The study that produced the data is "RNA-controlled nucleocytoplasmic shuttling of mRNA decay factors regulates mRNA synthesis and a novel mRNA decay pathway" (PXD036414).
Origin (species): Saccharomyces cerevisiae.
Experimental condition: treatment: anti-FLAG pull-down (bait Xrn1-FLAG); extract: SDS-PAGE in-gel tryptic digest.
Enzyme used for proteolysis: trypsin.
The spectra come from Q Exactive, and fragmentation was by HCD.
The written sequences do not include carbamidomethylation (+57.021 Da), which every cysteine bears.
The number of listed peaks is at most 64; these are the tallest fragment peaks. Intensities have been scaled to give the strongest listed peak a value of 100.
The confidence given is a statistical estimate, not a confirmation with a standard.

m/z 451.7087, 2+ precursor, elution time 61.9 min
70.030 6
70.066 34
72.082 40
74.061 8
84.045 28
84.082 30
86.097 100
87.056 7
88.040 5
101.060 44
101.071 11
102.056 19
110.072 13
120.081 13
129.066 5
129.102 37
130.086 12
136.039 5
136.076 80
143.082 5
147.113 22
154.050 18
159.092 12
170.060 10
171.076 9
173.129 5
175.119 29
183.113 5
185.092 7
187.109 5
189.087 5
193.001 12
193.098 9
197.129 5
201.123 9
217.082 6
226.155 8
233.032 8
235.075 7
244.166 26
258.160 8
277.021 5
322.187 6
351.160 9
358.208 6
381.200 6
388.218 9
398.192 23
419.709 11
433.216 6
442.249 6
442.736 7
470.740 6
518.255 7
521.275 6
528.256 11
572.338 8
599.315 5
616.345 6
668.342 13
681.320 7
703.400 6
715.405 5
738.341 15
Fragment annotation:
136.08	imm. Y
129.10	y1-18
70.07	imm. P
84.08	imm. K-17
244.17	y2
147.11	y1
120.08	imm. F
668.34	y5
130.09	y1-17
419.71	p-64(2+)
171.08	b2-64
226.16	y2-18
87.06	imm. N
235.08	b2
521.28	y4
358.21	y3
Peptide: SM(+15.99)FYNPK (almost certain)
Formula: C41H59N9O12S; Explained intensity: 35%; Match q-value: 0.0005; Source protein: Putative ATP-dependent RNA helicase YLR419W (YLR419W, Q06698); Measured neutral mass: 901.403 Da; Order not shown by the fragments: S1-M2